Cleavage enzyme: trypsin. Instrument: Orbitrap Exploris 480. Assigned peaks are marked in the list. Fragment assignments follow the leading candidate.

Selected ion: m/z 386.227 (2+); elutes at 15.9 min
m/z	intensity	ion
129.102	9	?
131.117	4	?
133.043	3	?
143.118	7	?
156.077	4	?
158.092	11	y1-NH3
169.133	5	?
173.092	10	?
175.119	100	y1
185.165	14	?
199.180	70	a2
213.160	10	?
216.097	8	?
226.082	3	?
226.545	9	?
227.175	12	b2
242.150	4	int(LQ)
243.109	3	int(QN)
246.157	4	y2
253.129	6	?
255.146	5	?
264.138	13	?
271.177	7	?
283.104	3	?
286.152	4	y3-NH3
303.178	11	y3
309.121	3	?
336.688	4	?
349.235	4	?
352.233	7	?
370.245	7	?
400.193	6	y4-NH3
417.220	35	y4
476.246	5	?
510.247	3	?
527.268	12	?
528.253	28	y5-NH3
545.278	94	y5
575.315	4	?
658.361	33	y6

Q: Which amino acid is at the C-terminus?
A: The residue is arginine (R).

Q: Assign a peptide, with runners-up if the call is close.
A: LLQNGAR
Conf.: 99%